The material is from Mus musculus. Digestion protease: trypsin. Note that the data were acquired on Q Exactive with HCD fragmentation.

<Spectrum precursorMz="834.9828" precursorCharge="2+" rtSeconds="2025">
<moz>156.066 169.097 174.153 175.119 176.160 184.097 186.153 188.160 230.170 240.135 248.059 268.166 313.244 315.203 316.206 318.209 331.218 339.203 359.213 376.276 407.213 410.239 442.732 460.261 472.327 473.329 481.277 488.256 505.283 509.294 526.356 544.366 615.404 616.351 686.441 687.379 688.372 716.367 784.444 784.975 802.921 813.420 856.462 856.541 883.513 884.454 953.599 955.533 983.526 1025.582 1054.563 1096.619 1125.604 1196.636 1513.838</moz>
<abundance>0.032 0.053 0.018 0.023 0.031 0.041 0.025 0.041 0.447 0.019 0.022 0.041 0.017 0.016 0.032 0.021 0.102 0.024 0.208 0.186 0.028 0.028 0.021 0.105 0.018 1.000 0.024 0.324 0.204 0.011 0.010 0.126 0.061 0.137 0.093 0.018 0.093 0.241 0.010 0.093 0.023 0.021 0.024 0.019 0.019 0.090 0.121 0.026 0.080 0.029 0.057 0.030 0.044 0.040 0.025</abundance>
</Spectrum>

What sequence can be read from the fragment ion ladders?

The 2+ precursor ion, m/z 834.9828, has neutral mass 1667.951 Da.

Beginning at water plus a proton (19.018), read the y ions from the C-terminus:
y1 376.276: +357.258 = K(+229.16)
y2 473.329: +97.053 = P
y3 544.366: +71.037 = A
y4 615.404: +71.038 = A
y5 686.441: +71.037 = A
y7 856.541: +170.100 = a gap that may be A + V, or G + L/I (this step gives no order)
y8 953.599: +97.058 = P
Between the last y ion and the whole peptide (MH+): 715.36 = a gap that this step does not resolve

Series: b; read from: N-terminus; start: a proton (1.007):
b1 359.213: +358.206 = E with the terminal +229.16
b2 488.256: +129.043 = E
b ion 716.367: +228.111 = a gap that may be D + L/I, or E + V, or M + P (this step gives no order)
b ion 813.420: +97.053 = P
b ion 884.454: +71.034 = A
b ion 983.526: +99.072 = V
b ion 1054.563: +71.037 = A
b ion 1125.604: +71.041 = A
b ion 1196.636: +71.032 = A
MH+ less water exceeds the last b ion by 454.31, corresponding to a gap that may be K(+229.16) + P (this step gives no order)

Putting the steps together: (tmt)-EE<gap 228.111>PAVAAAPK(tmt). This is not a full sequence.

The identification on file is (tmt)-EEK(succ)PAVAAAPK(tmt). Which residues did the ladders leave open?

228.111 = K(succ) (calculated 228.111)
Its calculated mass is 1667.950 Da, and the precursor gives 1667.951.

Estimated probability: 90%
Fragment annotation: {"169.097": "PA internal", "230.170": "cleaved tag", "240.135": "AAP internal", "268.166": "PAV internal", "331.218": "a(1)", "339.203": "PAVA internal", "359.213": "b(1)", "376.276": "y(1)", "410.239": "PAVAA internal", "442.732": "b(5)++", "460.261": "a(2)", "473.329": "y(2)", "481.277": "PAVAAA internal", "488.256": "b(2)", "526.356": "y(3)-H2O", "544.366": "y(3)", "615.404": "y(4)", "686.441": "y(5)", "688.372": "a(3)", "716.367": "b(3)", "813.420": "b(4)", "856.462": "a(5)", "856.541": "y(7)", "884.454": "b(5)", "953.599": "y(8)", "955.533": "a(6)", "983.526": "b(6)", "1054.563": "b(7)", "1125.604": "b(8)", "1196.636": "b(9)"}